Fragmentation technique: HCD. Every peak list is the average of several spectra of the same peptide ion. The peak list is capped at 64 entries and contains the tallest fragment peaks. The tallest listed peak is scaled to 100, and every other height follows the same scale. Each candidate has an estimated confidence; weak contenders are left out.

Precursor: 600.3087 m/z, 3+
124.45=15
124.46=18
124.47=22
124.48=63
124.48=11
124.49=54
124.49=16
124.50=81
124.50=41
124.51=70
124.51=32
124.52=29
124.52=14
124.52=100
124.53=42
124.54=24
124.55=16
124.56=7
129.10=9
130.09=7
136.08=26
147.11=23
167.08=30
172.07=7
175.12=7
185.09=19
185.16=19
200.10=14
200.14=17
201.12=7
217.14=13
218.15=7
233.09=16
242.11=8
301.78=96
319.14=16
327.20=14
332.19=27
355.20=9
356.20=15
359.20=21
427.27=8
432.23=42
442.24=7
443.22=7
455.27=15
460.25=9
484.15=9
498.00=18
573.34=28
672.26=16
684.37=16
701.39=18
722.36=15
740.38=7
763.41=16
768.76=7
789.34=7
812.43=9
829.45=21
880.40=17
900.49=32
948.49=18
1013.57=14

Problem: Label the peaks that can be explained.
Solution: y1 +K = 147.11 | y2 +A = 218.15 | y3 +N = 332.19 | y4 +Q = 460.25 | y5 +L = 573.34 | y6 +Q = 701.39 | y7 +Q = 829.45 | y8 +A = 900.49 | y9 +L = 1013.57 | y1-H2O = 129.10 | y1-NH3 = 130.09 | y2-H2O = 200.14 | y2-NH3 = 201.12 | y4-H2O = 442.24 | y4-NH3 = 443.22 | y6-NH3 = 684.37 | y7-NH3 = 812.43

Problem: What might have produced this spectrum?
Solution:
#1 E[-18.0106]M[+15.9949]NGSLGVLAQQLQNAK, probability 99%

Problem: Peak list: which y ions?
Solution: y1, y2, y3, y4, y5, y6, y7, y8 and y9.

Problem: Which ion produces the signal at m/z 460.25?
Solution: Ion y4 is the peak at m/z 460.25: the last 4 residues (QNAK), charge 1+.